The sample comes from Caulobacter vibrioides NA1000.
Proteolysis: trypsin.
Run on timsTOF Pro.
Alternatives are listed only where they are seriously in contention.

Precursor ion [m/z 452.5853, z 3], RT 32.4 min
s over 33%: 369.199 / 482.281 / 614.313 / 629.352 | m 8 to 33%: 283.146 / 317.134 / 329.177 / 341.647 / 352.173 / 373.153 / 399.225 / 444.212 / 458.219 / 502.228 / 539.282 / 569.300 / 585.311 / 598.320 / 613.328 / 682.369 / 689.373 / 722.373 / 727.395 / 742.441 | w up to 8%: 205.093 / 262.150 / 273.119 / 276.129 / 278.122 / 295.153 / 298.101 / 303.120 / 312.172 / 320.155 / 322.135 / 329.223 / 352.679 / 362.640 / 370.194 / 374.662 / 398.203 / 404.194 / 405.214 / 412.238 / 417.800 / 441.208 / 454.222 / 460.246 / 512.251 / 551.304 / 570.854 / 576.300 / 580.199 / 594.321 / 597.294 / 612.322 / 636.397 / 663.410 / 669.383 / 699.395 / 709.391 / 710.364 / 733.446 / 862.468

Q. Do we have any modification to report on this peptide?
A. Negative.

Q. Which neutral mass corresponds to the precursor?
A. Subtract 1.00728 from the m/z and multiply the result by 3: 1354.734 Da.

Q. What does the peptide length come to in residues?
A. A total of 12 residues.

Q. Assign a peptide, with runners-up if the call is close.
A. KEADGLIFLGHR (confident, 99%)

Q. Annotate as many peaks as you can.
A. 295.15: y2-17, 312.17: y2, 329.18: b3, 352.17: y3-17, 369.20: y3, 399.23: int(DGLI), 444.21: b4, 482.28: y4, 597.29: b6-17, 612.32: y5-17, 614.31: b6, 629.35: y5, 709.39: b7-18, 710.36: b7-17, 727.40: b7, 742.44: y6